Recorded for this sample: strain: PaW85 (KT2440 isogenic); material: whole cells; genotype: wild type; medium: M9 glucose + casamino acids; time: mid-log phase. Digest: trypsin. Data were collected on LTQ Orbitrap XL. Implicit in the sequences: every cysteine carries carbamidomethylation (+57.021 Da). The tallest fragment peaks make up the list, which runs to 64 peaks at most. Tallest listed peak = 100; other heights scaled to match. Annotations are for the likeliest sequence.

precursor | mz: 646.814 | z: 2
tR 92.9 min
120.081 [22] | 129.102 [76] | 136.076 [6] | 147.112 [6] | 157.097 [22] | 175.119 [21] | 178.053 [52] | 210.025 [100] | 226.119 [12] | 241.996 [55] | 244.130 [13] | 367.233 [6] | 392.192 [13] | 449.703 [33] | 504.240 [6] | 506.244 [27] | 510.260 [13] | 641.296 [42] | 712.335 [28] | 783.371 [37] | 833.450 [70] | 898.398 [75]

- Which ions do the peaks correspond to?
  - y1, 175.12
- y4, 504.24
- y5, 641.30
- y6, 712.34
- y7, 783.37
- y7^2, 392.19
- y8, 898.40
- y8^2, 449.70
- y9^2, 506.24
- b5, 510.26

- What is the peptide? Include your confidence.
  (-17.03)-QAVIDAAHEAER
Assignment confidence: firm, 99%
Also possible: nothing close

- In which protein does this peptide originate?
  DNA helicase-related protein (PP_3691, Q88GN0), residues 1967 to 1978.

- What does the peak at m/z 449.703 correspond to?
  For m/z 449.703, the assignment is y8^2: the last 8 residues (DAAHEAER), charge 2+.

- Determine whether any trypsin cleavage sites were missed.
  No, none.